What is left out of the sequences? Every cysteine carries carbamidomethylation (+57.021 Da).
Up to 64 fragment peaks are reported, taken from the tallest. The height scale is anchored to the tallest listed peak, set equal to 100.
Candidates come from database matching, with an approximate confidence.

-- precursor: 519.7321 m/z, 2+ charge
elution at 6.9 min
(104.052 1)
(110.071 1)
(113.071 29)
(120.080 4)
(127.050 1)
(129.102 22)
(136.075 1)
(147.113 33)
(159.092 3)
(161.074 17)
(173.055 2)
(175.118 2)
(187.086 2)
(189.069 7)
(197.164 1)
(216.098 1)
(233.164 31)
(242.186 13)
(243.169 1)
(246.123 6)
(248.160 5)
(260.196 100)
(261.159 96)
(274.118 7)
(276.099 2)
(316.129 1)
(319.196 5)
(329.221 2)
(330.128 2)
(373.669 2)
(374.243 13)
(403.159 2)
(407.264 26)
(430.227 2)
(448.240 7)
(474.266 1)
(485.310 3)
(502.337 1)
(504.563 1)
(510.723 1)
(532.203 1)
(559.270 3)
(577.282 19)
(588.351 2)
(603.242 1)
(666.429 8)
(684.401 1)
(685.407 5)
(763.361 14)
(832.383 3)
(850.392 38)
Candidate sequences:
1. GMSWEEATK: 99%
Mods: none
Monoisotopic mass: 1037.4488 Da
Precursor error: +0.8 ppm
Bonds covered: 7 of 8
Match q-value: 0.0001
Precursor neutral mass: 1037.450 Da
Fragment matches:
- imm. M, 104.052
- y(1)-H2O, 129.102
- y(1), 147.113
- imm. W, 159.092
- a(2), 161.074
- b(2), 189.069
- y(2), 248.160
- b(3), 276.099
- y(3), 319.196
- int EEA, 330.128
- y(6)-NH3^2, 373.669
- int SWE, 403.159
- y(4)-H2O, 430.227
- y(4), 448.240
- precursor-H2O^2, 510.723
- int SWEE, 532.203
- y(5)-H2O, 559.270
- y(5), 577.282
- y(6), 763.361
- y(7)-H2O, 832.383
- y(7), 850.392

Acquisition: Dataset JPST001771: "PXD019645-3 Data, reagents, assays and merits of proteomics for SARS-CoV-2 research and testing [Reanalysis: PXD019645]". Sample conditions: material: cells. Peptides were generated by digestion with trypsin. The mass spectrometer was Orbitrap Fusion Lumos.